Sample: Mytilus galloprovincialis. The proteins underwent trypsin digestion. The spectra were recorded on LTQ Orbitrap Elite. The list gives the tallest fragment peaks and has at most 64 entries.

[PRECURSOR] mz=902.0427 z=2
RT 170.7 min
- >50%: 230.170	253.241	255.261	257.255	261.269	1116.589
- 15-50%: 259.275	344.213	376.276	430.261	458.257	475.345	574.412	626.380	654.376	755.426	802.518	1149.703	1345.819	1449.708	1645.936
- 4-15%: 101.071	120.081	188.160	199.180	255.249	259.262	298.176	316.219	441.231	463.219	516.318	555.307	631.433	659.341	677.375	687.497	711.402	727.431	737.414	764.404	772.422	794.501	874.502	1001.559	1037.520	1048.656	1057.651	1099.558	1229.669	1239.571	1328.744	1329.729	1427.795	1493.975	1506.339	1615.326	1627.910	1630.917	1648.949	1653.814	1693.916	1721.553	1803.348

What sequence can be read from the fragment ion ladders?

Precursor (2+) at m/z 902.0427: neutral mass 1802.071 Da.

Starting from water plus a proton (19.018), the y series reads from the C-terminus:
y1 376.276: +357.258 = K(+229.16)
y2 475.345: +99.069 = V
y3 574.412: +99.067 = V
y4 687.497: +113.085 = L/I
y5 802.518: +115.021 = D
y7 1048.656: +246.138 = a gap that may be F + V (this step gives no order)
y8 1149.703: +101.047 = T
y10 1345.819: +196.116 = a gap that may be P + V (this step gives no order)
Delta (MH+ - last y): 457.26 = a gap that may be D + L/I, or E + V, or M + P, or N + N, after taking off the terminal +229.16 (this step gives no order)

Take a proton (1.007) as the start and read the b series from the N-terminus:
b1 344.213: +343.206 = N with the terminal +229.16
b2 458.257: +114.044 = N
b3 555.307: +97.050 = P
b4 654.376: +99.069 = V
b5 755.426: +101.050 = T
b7 1001.559: +246.133 = a gap that may be F + V (this step gives no order)
b8 1116.589: +115.030 = D
b9 1229.669: +113.080 = L/I
b10 1328.744: +99.075 = V
b11 1427.795: +99.051 = V
(MH+ - H2O) less the final b ion: 357.27 = K(+229.16)

Result: [TMT6plex]-NNPVT{246.133}DLVVK[TMT6plex], incomplete where a mass is shown. Read L as L or I.

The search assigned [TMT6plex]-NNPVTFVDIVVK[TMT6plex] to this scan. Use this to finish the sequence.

246.133 = FV (calculated 246.137)
Its calculated mass is 1802.071 Da, and the precursor gives 1802.071.

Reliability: 0.99
Peak identities: 376.276 = y1 | 475.345 = y2 | 574.412 = y3 | 687.497 = y4 | 802.518 = y5 | 1048.656 = y7 | 1149.703 = y8 | 1345.819 = y10 | 344.213 = b1 | 458.257 = b2 | 555.307 = b3 | 654.376 = b4 | 755.426 = b5 | 1001.559 = b7 | 1116.589 = b8 | 1229.669 = b9 | 1328.744 = b10 | 1427.795 = b11 | 516.318 = y7-NH3 2+ | 441.231 = b2-NH3 | 737.414 = b5-H2O | 1099.558 = b8-NH3 | 316.219 = a1 | 430.261 = a2 | 626.380 = a4 | 727.431 = a5 | 298.176 = PVT internal | 463.219 = TFVD internal | 659.341 = PVTFVD internal | 120.081 = immonium F | 230.170 = intact tag